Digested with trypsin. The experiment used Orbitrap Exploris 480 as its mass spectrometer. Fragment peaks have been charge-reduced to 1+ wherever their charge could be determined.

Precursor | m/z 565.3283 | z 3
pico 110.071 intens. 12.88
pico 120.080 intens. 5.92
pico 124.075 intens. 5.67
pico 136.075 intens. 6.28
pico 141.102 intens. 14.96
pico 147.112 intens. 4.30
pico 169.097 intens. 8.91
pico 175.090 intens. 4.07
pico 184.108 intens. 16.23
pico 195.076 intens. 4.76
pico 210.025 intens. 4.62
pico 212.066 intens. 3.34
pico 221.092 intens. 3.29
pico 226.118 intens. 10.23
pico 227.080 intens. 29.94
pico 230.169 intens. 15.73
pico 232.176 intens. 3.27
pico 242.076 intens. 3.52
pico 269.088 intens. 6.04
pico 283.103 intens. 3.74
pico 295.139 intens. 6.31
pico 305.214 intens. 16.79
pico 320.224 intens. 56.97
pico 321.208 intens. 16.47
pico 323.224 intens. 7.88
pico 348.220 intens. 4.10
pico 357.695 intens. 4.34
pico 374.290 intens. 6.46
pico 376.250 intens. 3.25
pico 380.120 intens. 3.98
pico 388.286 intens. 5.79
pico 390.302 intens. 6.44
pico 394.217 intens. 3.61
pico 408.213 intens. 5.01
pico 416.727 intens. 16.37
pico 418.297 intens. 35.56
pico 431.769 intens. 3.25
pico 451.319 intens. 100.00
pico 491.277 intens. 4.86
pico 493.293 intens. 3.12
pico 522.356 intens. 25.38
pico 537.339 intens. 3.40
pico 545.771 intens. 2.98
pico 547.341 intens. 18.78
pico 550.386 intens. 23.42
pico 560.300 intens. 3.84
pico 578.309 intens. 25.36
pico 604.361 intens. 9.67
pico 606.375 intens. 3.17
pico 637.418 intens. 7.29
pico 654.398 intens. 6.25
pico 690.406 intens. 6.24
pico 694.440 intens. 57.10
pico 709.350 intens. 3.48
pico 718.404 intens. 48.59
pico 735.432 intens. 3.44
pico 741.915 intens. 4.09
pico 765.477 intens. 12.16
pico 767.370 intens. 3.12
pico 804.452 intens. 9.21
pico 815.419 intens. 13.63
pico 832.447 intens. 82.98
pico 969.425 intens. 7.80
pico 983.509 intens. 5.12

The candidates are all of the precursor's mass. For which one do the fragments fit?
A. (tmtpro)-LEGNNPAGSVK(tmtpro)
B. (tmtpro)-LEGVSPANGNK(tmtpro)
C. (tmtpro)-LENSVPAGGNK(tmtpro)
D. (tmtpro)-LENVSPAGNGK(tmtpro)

A.

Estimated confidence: confident
Matched peaks: y1 at 451.319, y2 at 550.386, y3 at 637.418, y4 at 694.440, y5 at 765.477, y6++ at 431.769, b1 at 418.297, b2 at 547.341, b3 at 604.361, b4 at 718.404, b5 at 832.447, b5-NH3 at 815.419, b7-NH3 at 983.509, a1 at 390.302, a4 at 690.406, a5 at 804.452, int PA-CO at 141.102, int PA at 169.097, int PAG at 226.118, tag ion at 305.214